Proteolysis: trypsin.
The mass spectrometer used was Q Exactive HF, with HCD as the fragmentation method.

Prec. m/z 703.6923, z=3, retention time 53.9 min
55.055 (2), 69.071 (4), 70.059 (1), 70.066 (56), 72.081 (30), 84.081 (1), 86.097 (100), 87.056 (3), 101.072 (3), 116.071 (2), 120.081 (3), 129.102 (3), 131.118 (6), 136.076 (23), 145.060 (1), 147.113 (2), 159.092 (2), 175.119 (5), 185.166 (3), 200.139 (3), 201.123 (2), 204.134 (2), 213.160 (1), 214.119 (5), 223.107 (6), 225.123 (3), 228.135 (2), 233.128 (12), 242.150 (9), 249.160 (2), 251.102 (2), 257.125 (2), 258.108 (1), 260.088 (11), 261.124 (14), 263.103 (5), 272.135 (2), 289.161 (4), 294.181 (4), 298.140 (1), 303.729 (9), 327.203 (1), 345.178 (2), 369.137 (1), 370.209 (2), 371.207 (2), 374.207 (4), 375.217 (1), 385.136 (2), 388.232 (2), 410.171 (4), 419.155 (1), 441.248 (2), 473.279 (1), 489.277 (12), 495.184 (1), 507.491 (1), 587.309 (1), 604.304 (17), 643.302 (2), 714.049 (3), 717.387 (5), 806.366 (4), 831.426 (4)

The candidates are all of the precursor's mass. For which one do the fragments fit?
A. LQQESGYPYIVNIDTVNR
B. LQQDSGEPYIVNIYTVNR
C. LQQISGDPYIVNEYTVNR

A: LQQESGYPYIVNIDTVNR. Matched b and y ions per candidate: 11 for A, 6 for B and 6 for C.

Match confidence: 0.99
Ions assigned:
y1+ 175.12
y2+ 289.16
y3+ 388.23
y4+ 489.28
y5+ 604.30
y6+ 717.39
y7+ 831.43
b2+ 242.15
b3+ 370.21
b6+ 643.30
b7+ 806.37
y2-NH3+ 272.14
y3-NH3+ 371.21
b2-NH3+ 225.12
int SG 145.06
int IV-CO 185.17
int NI-CO 200.14
int TV 201.12
int IV 213.16
int VN 214.12
int NI 228.14
int YP-CO 233.13
int QQ 257.13
int QE 258.11
int YP 261.12
int IVN 327.20
int PYI 374.21
immonium P 70.07
immonium V 72.08
immonium L/I 86.10
immonium N 87.06
immonium Q 101.07
immonium Y 136.08